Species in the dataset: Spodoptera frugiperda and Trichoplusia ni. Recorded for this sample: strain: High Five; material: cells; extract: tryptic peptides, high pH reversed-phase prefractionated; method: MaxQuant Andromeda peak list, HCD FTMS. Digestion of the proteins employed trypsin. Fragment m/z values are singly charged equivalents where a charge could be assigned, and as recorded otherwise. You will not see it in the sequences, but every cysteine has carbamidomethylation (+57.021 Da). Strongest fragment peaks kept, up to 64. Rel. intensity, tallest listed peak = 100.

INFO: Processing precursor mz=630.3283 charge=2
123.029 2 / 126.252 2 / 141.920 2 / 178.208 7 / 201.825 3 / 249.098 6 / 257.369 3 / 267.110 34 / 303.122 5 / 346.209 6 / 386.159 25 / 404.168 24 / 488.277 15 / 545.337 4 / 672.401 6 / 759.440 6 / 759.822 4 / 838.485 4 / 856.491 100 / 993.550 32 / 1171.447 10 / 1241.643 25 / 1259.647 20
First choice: EHHPSGLGVGAAK
Chance of being right: 0.90
Modified residues: none | Chemical formula: C54H86N18O17 | Precursor error: +0.2 ppm | Matched intensity: 80% | Bonds covered: 5 of 12 | Protein match: Aurora kinase (LOC113508823, A0A7E5X4Y6) | Species: Trichoplusia ni | Observed mass: 1258.642 Da | Residues the ladder does not order: E1-H2, G6-V9, G10-K13
Peak annotations:
249.098	b2-H2O
267.110	b2
346.209	y4
386.159	b3-H2O
404.168	b3
488.277	y11-H2O(2+)
672.401	y8
759.440	y9
838.485	y10-H2O
856.491	y10
993.550	y11
1259.647	precursor